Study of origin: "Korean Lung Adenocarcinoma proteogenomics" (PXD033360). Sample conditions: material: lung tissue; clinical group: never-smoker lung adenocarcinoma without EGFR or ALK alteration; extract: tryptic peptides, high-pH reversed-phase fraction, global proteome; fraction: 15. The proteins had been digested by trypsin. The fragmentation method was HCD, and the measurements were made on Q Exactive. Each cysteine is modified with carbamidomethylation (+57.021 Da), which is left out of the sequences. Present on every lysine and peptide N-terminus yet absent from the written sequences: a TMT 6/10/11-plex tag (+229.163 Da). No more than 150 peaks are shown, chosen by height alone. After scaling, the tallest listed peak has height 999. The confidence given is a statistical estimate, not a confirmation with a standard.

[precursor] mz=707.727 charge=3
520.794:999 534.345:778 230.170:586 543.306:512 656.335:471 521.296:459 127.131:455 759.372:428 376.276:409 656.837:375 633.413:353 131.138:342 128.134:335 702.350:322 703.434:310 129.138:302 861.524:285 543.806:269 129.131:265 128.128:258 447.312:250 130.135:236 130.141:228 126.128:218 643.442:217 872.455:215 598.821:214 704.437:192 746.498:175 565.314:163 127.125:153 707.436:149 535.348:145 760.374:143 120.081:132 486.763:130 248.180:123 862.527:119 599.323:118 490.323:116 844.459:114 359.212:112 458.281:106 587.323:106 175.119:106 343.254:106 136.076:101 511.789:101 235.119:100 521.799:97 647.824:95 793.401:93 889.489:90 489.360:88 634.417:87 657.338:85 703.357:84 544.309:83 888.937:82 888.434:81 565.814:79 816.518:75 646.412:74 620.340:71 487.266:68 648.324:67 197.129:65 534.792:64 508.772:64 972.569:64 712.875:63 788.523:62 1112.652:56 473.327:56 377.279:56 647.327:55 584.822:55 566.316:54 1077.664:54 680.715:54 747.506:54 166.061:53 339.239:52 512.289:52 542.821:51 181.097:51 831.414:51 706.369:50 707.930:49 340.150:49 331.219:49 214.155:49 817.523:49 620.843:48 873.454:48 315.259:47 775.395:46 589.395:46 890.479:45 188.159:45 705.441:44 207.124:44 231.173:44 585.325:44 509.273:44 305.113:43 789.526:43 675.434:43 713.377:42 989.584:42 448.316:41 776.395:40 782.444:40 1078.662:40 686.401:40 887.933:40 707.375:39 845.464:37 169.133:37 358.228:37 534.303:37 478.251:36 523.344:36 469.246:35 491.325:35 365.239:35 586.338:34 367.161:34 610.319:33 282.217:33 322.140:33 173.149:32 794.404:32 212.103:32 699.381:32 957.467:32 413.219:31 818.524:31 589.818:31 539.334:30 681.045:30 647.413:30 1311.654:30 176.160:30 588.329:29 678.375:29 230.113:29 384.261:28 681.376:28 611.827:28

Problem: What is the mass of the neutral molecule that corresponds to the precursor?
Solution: With 1.00728 as the proton mass, (m/z − 1.00728) × 3 = 2120.159 Da.

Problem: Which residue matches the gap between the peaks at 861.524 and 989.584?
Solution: That is a gap of 128.060, so it matches glutamine (Q) (residue mass 128.059).

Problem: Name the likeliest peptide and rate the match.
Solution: EVEDGLM(+15.99)LQDLVSAK
Estimated probability: 0.90

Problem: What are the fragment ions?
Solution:
y1: 376.276
y2: 447.312
y3: 534.345
y4: 633.413
y5: 746.498
y6: 861.524
y7: 989.584
b1: 359.212
b2: 458.281
b3: 587.323
b4: 702.350
b5: 759.372
b6: 872.455
y5-NH3(2+): 365.239
b10-CH4SO: 1311.654
a1: 331.219
a6: 844.459
tag ion: 230.170
tag reporter: 126.128
tag reporter: 127.125
tag reporter: 127.131
tag reporter: 128.128
tag reporter: 128.134
tag reporter: 129.131
tag reporter: 129.138
tag reporter: 130.135
tag reporter: 130.141
tag reporter: 131.138
tag ion isotope: 231.173
y1 isotope: 377.279
y2 isotope: 448.316
y3 isotope: 535.348
b3 isotope: 588.329
y4 isotope: 634.417
b4 isotope: 703.357
y5 isotope: 747.506
b5 isotope: 760.374
a6 isotope: 845.464
y6 isotope: 862.527
b6 isotope: 873.454
Another precursor seems to contribute: IFVGGIPHNCGETELREYFK (4+, m/z 706.88): b2 490.323, y2 523.344, b3 589.395, b4 646.412, b5 703.434, b6 816.518